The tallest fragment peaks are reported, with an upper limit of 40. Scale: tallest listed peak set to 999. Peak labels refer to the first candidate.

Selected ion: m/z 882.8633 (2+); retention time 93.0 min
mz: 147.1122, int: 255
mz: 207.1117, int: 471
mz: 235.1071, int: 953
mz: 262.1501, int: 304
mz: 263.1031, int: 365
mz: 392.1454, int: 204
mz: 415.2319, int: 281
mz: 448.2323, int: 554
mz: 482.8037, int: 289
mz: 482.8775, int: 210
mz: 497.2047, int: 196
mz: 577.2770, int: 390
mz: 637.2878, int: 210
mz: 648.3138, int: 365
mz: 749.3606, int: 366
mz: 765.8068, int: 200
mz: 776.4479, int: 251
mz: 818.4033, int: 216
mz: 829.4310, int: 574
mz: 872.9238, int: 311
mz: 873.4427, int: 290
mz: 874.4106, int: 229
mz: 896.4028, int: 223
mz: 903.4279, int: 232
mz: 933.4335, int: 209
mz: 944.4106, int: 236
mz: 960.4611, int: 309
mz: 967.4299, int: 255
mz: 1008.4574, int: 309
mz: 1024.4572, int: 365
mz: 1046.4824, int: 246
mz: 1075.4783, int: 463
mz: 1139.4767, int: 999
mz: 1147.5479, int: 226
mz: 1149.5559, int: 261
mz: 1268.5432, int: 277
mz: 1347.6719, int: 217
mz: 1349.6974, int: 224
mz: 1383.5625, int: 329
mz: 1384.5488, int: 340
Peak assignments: [(262.15, "y2"), (448.23, "y3"), (577.28, "y4"), (648.31, "y5"), (749.36, "y6"), (896.40, "y7"), (967.43, "y8"), (1024.46, "y9"), (1139.48, "y10"), (1268.54, "y11"), (1383.56, "y12"), (765.81, "y13 2+"), (235.11, "b2"), (497.20, "b4"), (960.46, "y9-CH4SO"), (1075.48, "y10-CH4SO"), (207.11, "a2"), (263.10, "internal FD"), (392.15, "internal FDE")]
Likeliest peptide: YAFDEN(+0.98)GAM(+15.99)TAEWSR (firm, 99%)
PTMs: deamidation on N6 and oxidation on M9
Calculated monoisotopic mass: 1763.7097 Da
Intensity explained: 57%
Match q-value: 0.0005
From protein: Argininosuccinate lyase (GPL26_29645, A0AA41FMU1)
Precursor neutral mass: 1763.712 Da
Order not fixed by the main ion series: Y1-A2, S14-R15

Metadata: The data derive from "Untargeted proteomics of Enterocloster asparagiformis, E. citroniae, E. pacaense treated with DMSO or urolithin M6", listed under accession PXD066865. Experimental condition: material: cell lysate; treatment: vehicle (DMSO); time: 4 h. Digested with trypsin. Source instrument: Orbitrap Fusion.